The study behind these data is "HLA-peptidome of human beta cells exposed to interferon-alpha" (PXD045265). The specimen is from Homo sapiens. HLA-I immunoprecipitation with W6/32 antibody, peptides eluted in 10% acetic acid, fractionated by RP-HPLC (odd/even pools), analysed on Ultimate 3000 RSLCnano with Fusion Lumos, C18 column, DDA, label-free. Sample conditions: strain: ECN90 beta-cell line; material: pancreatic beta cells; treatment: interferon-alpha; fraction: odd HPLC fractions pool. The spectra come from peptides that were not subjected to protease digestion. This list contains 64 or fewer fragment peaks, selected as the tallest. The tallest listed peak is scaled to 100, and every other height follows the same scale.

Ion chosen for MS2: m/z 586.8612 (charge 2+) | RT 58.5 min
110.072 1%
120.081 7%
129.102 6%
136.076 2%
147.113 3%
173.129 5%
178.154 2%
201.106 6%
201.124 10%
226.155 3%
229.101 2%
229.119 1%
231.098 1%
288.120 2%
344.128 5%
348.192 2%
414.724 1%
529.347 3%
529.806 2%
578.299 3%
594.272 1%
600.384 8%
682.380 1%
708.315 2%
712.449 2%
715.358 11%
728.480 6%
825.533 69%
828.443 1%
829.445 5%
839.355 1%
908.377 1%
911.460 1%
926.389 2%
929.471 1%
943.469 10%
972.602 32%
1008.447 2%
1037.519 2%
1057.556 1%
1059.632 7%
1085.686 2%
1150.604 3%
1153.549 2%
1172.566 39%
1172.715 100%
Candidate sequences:
#1 SLFPKALQRL 0.99
Elemental formula: C55H93N15O13 | Calculated mass: 1171.7077 Da | Bond coverage: 6 of 9 | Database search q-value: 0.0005 | From protein: Adenylate cyclase type 6 (ADCY6, O43306) | Location: 722-731 | Neutral mass: 1171.708 Da | Residues whose order the peaks leave open: L7-L10
Ion assignments:
529.347,y4
600.384,y5
728.480,y6
825.533,y7
972.602,y8
1085.686,y9
201.124,b2
348.192,b3
173.129,a2
1172.715,p
120.081,Imm-F